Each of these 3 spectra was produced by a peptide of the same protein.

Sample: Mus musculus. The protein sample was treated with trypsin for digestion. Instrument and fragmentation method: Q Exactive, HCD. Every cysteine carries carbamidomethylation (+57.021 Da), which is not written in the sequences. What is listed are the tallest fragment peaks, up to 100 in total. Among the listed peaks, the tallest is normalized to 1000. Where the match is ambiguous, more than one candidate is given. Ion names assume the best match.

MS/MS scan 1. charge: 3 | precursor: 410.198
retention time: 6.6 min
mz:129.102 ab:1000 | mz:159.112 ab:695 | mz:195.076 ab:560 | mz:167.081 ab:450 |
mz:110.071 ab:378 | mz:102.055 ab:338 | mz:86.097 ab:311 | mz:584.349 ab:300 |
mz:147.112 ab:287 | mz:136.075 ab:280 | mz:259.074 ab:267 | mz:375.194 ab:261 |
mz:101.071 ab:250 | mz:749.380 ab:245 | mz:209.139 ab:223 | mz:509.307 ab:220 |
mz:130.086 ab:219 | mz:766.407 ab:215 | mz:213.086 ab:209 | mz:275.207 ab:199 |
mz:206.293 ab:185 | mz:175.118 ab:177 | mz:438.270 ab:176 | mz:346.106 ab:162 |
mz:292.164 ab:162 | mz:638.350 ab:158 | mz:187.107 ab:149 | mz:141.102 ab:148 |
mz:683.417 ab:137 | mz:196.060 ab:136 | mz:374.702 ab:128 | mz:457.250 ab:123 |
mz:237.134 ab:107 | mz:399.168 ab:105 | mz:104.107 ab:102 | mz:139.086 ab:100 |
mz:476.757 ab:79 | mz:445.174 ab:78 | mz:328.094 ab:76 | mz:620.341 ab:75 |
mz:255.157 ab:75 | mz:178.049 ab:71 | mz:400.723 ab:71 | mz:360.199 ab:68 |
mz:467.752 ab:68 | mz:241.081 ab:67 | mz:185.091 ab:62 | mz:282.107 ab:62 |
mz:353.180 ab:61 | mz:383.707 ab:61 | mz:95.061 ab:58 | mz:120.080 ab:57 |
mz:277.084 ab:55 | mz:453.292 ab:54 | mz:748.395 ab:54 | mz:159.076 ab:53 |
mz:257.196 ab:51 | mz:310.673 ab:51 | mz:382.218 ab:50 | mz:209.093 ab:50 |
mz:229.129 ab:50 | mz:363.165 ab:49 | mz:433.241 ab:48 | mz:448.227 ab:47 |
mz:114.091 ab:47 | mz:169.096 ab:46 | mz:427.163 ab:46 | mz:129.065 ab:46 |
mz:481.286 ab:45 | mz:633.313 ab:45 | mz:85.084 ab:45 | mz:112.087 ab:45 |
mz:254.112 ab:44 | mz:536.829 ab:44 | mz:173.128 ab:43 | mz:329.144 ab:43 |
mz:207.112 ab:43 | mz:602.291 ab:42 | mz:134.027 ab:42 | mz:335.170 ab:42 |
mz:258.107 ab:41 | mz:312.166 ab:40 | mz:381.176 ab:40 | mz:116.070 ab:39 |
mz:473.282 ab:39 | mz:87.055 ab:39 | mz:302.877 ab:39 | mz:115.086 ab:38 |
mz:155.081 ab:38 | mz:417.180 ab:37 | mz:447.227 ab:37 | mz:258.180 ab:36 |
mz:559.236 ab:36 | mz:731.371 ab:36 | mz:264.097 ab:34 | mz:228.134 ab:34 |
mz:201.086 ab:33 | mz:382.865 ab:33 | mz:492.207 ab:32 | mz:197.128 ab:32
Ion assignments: y1+ 147.112, y2+ 275.207, y3+ 438.270, y4+ 509.307, y4++ 255.157, y5+ 638.350, y6+ 766.407, y6++ 383.707, y7++ 433.241, y8++ 476.757, b2+ 277.084, y1-H2O+ 129.102, y1-NH3+ 130.086, y2-H2O+ 257.196, y2-NH3+ 258.180, y5-H2O+ 620.341, y5-H2O++ 310.673, y6-H2O+ 748.395, y6-NH3+ 749.380, y6-H2O++ 374.702, y6-NH3++ 375.194, y8-H2O++ 467.752, b2-CH4SO+ 213.086, b2-H2O+ 259.074, b3-H2O+ 346.106, b4-H2O+ 445.174, a1+ 102.055, internal-QEA 329.144, internal-QEAY 492.207, Q immonium 101.071, Y immonium 136.075
Possible identities:
* EM(ox)SVQEAYKK (99%)

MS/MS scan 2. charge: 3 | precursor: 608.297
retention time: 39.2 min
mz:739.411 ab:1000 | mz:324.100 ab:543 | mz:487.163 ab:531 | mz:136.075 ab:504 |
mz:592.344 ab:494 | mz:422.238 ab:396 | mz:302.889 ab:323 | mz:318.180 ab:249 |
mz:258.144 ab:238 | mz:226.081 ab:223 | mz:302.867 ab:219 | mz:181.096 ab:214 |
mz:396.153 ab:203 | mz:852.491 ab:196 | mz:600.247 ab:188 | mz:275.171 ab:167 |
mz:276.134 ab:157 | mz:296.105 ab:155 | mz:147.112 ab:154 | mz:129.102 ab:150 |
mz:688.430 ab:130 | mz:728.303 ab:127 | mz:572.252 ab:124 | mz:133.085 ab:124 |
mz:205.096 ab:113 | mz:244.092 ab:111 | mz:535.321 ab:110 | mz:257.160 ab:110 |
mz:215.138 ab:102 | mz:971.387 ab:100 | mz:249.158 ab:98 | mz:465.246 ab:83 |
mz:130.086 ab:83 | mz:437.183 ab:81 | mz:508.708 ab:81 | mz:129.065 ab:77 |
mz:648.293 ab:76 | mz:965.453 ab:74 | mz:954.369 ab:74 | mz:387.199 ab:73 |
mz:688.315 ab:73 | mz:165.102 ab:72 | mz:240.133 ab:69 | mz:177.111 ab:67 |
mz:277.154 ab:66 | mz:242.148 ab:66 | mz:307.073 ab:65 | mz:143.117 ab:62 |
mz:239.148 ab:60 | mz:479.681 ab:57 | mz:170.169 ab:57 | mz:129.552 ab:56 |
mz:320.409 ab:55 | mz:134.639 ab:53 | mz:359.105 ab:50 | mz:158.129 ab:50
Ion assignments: y1+ 147.112, y2+ 275.171, y3+ 422.238, y4+ 535.321, y5+ 592.344, y6+ 739.411, y7+ 852.491, b2+ 324.100, b3+ 487.163, b4+ 600.247, b5+ 728.303, b7+ 971.387, y1-H2O+ 129.102, y1-NH3+ 130.086, y2-H2O+ 257.160, y2-NH3+ 258.144, b7-NH3+ 954.369, a2+ 296.105, a4+ 572.252, internal-FG 205.096, internal-NE-H2O 226.081, internal-LQ 242.148, internal-NE 244.092, internal-YL-CO 249.158, internal-FQ 276.134, internal-YL 277.154, internal-IFG 318.180, internal-CYL 437.183, internal-FGLF 465.246, Y immonium 136.075
Possible identities:
* YCYLQNEIFGLFQK (99%)

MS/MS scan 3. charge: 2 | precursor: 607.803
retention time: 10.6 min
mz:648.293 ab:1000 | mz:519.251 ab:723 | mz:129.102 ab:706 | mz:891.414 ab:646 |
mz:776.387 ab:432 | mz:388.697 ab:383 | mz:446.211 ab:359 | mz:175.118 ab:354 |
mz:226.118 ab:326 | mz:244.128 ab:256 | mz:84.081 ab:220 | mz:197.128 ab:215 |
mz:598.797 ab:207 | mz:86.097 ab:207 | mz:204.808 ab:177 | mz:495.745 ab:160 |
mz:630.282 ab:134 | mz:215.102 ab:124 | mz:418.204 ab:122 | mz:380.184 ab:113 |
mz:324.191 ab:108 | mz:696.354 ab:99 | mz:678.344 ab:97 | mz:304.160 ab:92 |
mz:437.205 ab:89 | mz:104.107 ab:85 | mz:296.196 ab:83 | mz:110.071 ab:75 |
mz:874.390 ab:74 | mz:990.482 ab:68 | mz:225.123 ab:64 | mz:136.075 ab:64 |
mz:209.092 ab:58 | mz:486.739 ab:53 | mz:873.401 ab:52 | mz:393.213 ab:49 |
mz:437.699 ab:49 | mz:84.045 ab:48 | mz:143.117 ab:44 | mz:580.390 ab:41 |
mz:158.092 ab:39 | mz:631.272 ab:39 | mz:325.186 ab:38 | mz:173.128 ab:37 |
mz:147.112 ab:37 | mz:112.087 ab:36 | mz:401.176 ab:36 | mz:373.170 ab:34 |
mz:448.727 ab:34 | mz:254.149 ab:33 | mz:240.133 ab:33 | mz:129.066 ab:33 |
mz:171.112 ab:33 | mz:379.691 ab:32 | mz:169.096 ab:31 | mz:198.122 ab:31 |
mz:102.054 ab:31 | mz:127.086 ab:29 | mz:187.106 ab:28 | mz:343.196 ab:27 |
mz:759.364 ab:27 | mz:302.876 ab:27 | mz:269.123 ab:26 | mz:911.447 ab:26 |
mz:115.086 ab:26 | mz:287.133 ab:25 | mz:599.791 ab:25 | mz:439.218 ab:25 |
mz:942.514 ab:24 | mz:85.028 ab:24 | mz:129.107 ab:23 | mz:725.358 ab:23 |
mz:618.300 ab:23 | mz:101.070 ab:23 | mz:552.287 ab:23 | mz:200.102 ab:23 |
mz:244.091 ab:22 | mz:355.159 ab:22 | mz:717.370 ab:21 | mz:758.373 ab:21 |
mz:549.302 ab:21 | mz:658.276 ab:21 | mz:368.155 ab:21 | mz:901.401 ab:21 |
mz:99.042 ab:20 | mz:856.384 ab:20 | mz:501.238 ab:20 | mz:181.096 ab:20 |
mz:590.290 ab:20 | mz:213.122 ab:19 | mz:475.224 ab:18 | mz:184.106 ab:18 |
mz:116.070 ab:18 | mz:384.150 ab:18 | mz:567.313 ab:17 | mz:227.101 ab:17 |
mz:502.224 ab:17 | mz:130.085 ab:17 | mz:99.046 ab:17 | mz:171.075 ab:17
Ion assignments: y1+ 175.118, y2+ 304.160, y3+ 418.204, y4+ 519.251, y5+ 648.293, y6+ 776.387, y6++ 388.697, y7+ 891.414, y7++ 446.211, y8+ 990.482, y8++ 495.745, y9++ 552.287, b2+ 225.123, b3+ 324.191, b4+ 439.218, b5+ 567.313, b6+ 696.354, b8+ 911.447, y1-NH3+ 158.092, y2-NH3+ 287.133, y3-NH3+ 401.176, y4-H2O+ 501.238, y4-NH3+ 502.224, y5-H2O+ 630.282, y5-NH3+ 631.272, y6-H2O+ 758.373, y6-NH3+ 759.364, y6-H2O++ 379.691, y6-NH3++ 380.184, y7-H2O+ 873.401, y7-NH3+ 874.390, y7-H2O++ 437.205, y7-NH3++ 437.699, y8-H2O++ 486.739, b5-H2O+ 549.302, b6-H2O+ 678.344, a1+ 84.045, a2+ 197.128, a3+ 296.196, p-H2O++ 598.797, internal-VD-CO 187.106, internal-VD 215.102, internal-NE 244.091, internal-DK 244.128, internal-VDK 343.196, internal-DKE-H2O 355.159, internal-DKE 373.170, K-NH3 immonium 84.081, L/I immonium 86.097, Q immonium 101.070, E immonium 102.054, R-NH3 immonium 112.087
Possible identities:
* (pyro)-QLVDKETNER (99%)

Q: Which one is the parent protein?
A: Desmoplakin (Dsp, E9Q557).